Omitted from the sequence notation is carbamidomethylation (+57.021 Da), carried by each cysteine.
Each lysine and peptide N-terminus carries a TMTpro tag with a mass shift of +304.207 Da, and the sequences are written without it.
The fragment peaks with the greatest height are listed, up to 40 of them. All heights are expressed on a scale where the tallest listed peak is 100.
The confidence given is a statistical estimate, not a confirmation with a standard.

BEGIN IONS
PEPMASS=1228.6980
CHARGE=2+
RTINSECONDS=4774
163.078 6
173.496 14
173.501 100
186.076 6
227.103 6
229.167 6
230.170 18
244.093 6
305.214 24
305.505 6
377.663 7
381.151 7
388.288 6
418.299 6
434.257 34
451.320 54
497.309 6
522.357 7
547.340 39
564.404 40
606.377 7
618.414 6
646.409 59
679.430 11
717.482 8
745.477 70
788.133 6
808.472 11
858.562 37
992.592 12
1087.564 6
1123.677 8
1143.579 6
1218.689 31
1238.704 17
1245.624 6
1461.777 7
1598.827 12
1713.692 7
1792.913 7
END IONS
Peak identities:
451.320  y1
564.404  y2
679.430  y3
808.472  y4
992.592  y6
1218.689  y8
1461.777  y10
1598.827  y11
434.257  b1
547.340  b2
646.409  b3
745.477  b4
858.562  b5
1123.677  b7
1238.704  b8
618.414  a3
717.482  a4
227.103  int. PE
244.093  int. QD
381.151  int. HQD
305.214  tag ion
Peptide call: EIVVIHQDPEALEDIK - near certain, 99%
Modifications: only the fixed ones; Monoisotopic mass: 2455.3819 Da; Precursor mass error: -0.2 ppm; Share of listed intensity explained: 68%; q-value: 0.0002; Taxon: Rattus norvegicus; Precursor neutral mass: 2455.381 Da; Stretches of unproven order: P9-E10, A11-L12

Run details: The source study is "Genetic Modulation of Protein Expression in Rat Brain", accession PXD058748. Sample organism: Rattus norvegicus. Experimental condition: material: whole brain. The protease here was trypsin. For these measurements the instrument was Orbitrap Fusion and fragmentation was done by HCD.